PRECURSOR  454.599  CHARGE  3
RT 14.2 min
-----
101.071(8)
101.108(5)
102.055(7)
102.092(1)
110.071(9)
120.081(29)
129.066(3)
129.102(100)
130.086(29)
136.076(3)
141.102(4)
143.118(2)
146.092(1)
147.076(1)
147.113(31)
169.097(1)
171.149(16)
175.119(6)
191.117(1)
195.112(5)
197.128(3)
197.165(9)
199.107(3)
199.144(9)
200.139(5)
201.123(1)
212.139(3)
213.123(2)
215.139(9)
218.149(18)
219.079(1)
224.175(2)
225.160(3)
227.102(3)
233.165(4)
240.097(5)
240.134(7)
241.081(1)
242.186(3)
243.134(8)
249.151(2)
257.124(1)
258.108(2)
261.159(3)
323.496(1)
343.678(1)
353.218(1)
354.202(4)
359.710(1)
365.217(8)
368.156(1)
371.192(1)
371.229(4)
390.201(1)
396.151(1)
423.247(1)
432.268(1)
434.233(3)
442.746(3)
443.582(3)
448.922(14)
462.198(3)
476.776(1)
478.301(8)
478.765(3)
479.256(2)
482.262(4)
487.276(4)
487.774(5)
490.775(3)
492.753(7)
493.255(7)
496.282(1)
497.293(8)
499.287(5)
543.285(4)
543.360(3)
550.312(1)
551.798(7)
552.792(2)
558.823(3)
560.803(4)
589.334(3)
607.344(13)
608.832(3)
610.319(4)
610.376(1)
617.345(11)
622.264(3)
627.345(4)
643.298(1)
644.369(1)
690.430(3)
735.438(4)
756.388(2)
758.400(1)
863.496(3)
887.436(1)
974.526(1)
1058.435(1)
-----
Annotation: 101.07 [imm(Q)], 101.11 [a1], 102.06 [imm(E)], 120.08 [imm(F)], 129.10 [y1-18], 130.09 [y1-17], 147.11 [y1], 200.14 [y2-18], 201.12 [y2-17], 215.14 [internal LE-28], 218.15 [y2], 224.18 [b2-18], 225.16 [b2-17], 233.17 [internal LF-28], 240.10 [internal EQ-18], 242.19 [b2], 243.13 [internal LE], 257.12 [internal QQ], 258.11 [internal EQ], 261.16 [internal LF], 353.22 [b3-18], 354.20 [b3-17], 359.71 [y6-17(2+)], 365.22 [y3], 371.19 [internal LEQ], 371.23 [b3], 390.20 [internal ELF], 423.25 [y7-18(2+)], 434.23 [b7-17(2+)], 442.75 [b7(2+)], 448.92 [prec-17(3+)], 478.30 [y4], 482.26 [b4-17], 487.28 [y8-18(2+)], 490.78 [b8-17(2+)], 496.28 [y8(2+)], 499.29 [b4], 551.80 [y9-18(2+)], 560.80 [y9(2+)], 589.33 [y5-18], 607.34 [y5], 608.83 [y10-17(2+)], 610.32 [b5-17], 617.35 [y10(2+)], 627.35 [b5], 735.44 [y6], 863.50 [y7], 974.53 [y8-17]
Potential peptides:
* KLEQQKELFAK - near certain, 99%
Formula: C62H104N16O18
Calculated mass: 1360.7715 Da
Intensity explained: 71%
Bond coverage: 10 of 10
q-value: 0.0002
Organism: Roseburia intestinalis
Measured neutral mass: 1360.775 Da

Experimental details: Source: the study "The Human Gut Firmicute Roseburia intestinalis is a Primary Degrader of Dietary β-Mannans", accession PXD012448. Sample from Roseburia intestinalis L1-82. The sample: strain: L1-82; genome: PRJNA30005; medium: YCFA with 0.5% acetylated galactoglucomannan; time: mid-exponential phase. Digest: trypsin. Instrument: Q Exactive; fragmentation: HCD.